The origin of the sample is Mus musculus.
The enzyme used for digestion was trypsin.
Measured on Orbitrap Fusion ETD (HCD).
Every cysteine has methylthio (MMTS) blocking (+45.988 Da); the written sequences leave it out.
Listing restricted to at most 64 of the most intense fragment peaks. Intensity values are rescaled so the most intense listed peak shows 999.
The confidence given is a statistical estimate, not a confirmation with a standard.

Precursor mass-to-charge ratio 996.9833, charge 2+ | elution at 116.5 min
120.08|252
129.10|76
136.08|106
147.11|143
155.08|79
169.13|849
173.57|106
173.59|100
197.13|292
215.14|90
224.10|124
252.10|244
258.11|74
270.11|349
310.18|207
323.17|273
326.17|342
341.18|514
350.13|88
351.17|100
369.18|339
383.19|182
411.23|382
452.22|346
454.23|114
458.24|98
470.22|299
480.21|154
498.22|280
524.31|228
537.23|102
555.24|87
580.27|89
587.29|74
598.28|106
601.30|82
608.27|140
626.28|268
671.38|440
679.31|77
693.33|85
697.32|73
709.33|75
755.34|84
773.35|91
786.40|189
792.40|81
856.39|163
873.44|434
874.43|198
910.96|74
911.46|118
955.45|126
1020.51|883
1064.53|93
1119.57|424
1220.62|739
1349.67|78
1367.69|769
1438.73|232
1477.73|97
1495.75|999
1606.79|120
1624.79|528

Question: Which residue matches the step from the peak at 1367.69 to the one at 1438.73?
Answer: gap=71.04; residue=alanine (A); residue mass=71.04

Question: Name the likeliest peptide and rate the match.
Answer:
  N(+0.98)GPVEGAFTVFSDFLTYK - 0.99

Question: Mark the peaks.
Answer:
120.08 F immonium
129.10 y1-18
136.08 Y immonium
147.11 y1
155.08 internal GP
169.13 internal PV-28
197.13 internal PV
215.14 internal LT
252.10 b3-18
258.11 internal EGA
270.11 b3
310.18 y2
326.17 internal PVE
341.18 a4
350.13 internal FSD
351.17 b4-18
369.18 b4
383.19 internal GPVE
411.23 y3
454.23 internal PVEGA
470.22 a5
480.21 b5-18
498.22 b5
524.31 y4
537.23 b6-18
555.24 b6
598.28 a7
601.30 internal PVEGAF
608.27 b7-18
626.28 b7
671.38 y5
755.34 b8-18
773.35 b8
786.40 y6
856.39 b9-18
873.44 y7
910.96 y16^2
911.46 y16^2 isotope
955.45 b10-18
1020.51 y8
1119.57 y9
1220.62 y10
1349.67 y11-18
1367.69 y11
1438.73 y12
1477.73 y13-18
1495.75 y13
1606.79 y14-18
1624.79 y14